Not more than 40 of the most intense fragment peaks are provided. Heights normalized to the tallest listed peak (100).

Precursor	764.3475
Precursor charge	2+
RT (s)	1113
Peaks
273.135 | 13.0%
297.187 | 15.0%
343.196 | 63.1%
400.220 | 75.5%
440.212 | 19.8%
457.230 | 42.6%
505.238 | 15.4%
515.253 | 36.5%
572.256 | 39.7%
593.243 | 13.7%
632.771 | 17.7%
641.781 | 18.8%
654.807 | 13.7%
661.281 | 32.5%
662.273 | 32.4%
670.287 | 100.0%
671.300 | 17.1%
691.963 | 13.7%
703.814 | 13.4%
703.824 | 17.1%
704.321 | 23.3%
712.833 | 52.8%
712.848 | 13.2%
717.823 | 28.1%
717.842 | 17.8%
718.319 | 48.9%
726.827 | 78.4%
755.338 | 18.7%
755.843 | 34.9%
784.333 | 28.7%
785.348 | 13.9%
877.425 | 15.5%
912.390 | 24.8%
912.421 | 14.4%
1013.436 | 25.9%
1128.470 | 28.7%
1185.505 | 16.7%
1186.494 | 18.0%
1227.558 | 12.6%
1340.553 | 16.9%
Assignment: NWRDPDQTDGPGLG
How sure: almost certain
Modified residues: none
Elemental formula: C64H94N20O24
Error: +3.6 ppm
From protein: Gelsolin (Gsn, P13020)
Protein positions: 393-406
Precursor neutral mass: 1526.680 Da
Stretches of unproven order: N1-W2, P5-D6
Fragment ions:
670.287 b_12^2+
726.827 b_13^2+
400.220 y_5
343.196 y_4
718.319 b_13-NH3^2+
457.230 b_3
572.256 b_4
515.253 y_6
755.843 parent-NH3^2+
661.281 b_12-H2O^2+
784.333 b_6
1128.470 b_9
717.823 b_13-H2O^2+
1013.436 b_8
912.390 b_7
440.212 b_3-NH3
641.781 b_11^2+
755.338 parent-H2O^2+
632.771 b_11-H2O^2+
1185.505 b_10
593.243 b_10^2+
273.135 a_2
1227.558 y_12

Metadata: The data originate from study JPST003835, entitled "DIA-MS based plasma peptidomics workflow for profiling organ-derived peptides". Sample origin: Mus musculus. Conditions of this sample: material: plasma; extract: endogenous peptide extract. Proteolytic digestion was not part of the sample preparation. The instrument in this experiment was timsTOF HT.